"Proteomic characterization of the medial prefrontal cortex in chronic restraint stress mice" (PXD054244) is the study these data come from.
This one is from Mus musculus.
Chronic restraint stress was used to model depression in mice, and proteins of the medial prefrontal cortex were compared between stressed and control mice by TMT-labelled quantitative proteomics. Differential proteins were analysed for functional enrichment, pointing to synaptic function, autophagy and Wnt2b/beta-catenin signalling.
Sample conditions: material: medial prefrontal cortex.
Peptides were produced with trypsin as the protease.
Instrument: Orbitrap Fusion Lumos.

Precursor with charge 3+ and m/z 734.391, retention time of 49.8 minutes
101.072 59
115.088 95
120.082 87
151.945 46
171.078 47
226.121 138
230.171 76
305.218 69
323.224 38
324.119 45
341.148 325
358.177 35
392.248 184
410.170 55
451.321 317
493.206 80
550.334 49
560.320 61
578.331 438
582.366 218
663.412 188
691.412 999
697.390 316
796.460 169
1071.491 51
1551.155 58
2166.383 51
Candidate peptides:
1. [TMTpro]-SWLPQDC[Carbamidomethyl]TLVDMK[TMTpro] (99%)
Modified residues: a TMTpro tag on the N-terminus, carbamidomethylation on C7 and a TMTpro tag on K13; Chemical formula: C85[13C]14H159N19[15N]4O28S2; Theoretical neutral mass: 2200.1517 Da; Explained intensity: 82%; Precursor neutral mass: 2200.151 Da; Residues the ladder does not order: P4-L9
Matched peaks: 451.321 y(1) | 582.366 y(2) | 697.390 y(3) | 796.460 y(4) | 392.248 b(1) | 578.331 b(2) | 691.412 b(3) | 560.320 b(2)-H2O | 550.334 a(2) | 663.412 a(3) | 226.121 internal PQ | 341.148 internal PQD | 101.072 immonium Q | 305.218 whole tag